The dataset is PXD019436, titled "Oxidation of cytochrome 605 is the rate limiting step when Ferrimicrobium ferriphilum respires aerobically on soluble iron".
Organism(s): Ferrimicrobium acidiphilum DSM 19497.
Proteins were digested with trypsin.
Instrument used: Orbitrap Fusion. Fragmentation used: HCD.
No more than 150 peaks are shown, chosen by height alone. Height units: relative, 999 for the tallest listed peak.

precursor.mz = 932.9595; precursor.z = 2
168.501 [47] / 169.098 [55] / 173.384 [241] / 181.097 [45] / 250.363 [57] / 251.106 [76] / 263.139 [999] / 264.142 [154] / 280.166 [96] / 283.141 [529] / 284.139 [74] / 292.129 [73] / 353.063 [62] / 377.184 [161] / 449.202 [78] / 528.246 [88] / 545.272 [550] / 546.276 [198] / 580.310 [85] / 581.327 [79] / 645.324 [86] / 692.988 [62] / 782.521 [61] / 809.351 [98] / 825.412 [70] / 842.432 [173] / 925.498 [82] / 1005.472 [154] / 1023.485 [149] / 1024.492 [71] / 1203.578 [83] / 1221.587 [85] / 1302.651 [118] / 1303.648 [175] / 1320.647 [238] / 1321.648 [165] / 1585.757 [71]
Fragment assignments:
263.139: y2 +PF
377.184: y3 +N
545.272: y5 +PA
842.432: y8 +PTV
1023.485: b10
1221.587: b12 +PT
1320.647: b13 +V
528.246: y5-NH3
825.412: y8-NH3
809.351: b8-H2O
1005.472: b10-H2O
1203.578: b12-H2O
1302.651: b13-H2O
1585.757: b16-NH3
169.098: internal-PA
283.141: internal-PAN
449.202: internal-PTYS
580.310: internal-PTVPAN
645.324: internal-PTYSPV
264.142: y2 isotope
546.276: y5 isotope
1024.492: b10 isotope
1303.648: b13-H2O isotope
1321.648: b13 isotope
Best match: GYGTPTYSPVPTVPANPF
Chance of being right: 0.90
Chemical formula: C88H125N19O26
Calculated mass: 1863.9043 Da
Peptide ends: one end was not made by the enzyme